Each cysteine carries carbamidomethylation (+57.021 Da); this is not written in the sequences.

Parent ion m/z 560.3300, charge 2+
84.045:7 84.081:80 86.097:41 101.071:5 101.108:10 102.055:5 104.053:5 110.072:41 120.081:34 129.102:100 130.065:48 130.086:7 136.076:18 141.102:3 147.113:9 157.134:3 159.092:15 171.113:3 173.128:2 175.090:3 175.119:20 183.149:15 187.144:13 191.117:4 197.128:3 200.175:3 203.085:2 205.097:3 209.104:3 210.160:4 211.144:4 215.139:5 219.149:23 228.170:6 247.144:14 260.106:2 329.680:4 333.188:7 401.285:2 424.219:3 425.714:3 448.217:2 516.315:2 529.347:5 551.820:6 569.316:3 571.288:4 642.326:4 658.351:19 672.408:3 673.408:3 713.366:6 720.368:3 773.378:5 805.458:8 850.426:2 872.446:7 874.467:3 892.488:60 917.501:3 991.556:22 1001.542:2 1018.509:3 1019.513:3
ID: KVSFEQLLR - 99%
Precursor mass error: +0.6 ppm
Share of listed intensity explained: 42%
Bond coverage: 6 of 8
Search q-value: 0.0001
Observed mass: 1118.645 Da
Matched peaks:
84.045 → imm(E-H2O)
84.081 → imm(K-NH3)
86.097 → imm(L/I)
101.071 → imm(Q)
101.108 → a1+
102.055 → imm(E)
120.081 → imm(F)
175.119 → y1+
200.175 → a2+
210.160 → b2-H2O+
211.144 → b2-NH3+
228.170 → b2+
401.285 → y3+
529.347 → y4+
551.820 → precursor-NH3++
805.458 → y6+
892.488 → y7+
991.556 → y8+

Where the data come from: The sample originates from Myxococcus xanthus DK 1622. Conditions of this sample: strain: DK1622 derivative. enzyme=trypsin. Mass spectrometer used: Q Exactive.